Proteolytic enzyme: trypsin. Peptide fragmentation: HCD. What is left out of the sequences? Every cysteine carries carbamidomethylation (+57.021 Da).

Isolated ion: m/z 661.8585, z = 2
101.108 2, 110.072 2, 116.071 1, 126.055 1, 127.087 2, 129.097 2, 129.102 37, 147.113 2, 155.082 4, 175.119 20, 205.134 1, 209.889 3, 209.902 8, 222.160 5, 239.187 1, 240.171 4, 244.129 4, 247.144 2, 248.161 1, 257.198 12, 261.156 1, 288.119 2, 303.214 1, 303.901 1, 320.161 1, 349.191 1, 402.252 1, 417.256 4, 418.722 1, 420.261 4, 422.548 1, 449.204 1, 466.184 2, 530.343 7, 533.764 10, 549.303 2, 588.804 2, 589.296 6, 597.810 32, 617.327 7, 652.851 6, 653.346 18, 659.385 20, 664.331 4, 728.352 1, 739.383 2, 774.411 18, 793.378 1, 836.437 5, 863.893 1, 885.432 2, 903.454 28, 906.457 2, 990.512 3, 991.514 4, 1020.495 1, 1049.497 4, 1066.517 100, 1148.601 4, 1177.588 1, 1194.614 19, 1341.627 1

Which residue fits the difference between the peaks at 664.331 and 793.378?
A difference of 129.047 is observed; it matches glutamate (E), residue mass 129.043.

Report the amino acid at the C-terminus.
Arginine, i.e. R.

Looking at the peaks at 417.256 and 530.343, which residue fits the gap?
The two peaks differ by 113.087; this matches leucine or isoleucine (L/I), residue mass 113.084.

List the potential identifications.
#1 KKYEDEINKR, 99%

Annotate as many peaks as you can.
y8 (1066.517) | y9++ (597.810) | y7 (903.454) | y5 (659.385) | y1 (175.119) | y9 (1194.614) | precursor-NH3++ (653.346) | y6 (774.411) | b2 (257.198) | y8++ (533.764) | y4 (530.343) | precursor-H2O++ (652.851) | y9-NH3++ (589.296) | y3 (417.256) | y8-NH3 (1049.497) | b9 (1148.601) | b3 (420.261) | b5 (664.331) | b2-NH3 (240.171) | y9-H2O++ (588.804) | a1 (101.108) | b7 (906.457) | b4 (549.303) | b8 (1020.495) | b6 (793.378) | y2 (303.214) | b2-H2O (239.187) | y9-NH3 (1177.588) | b3-H2O (402.252)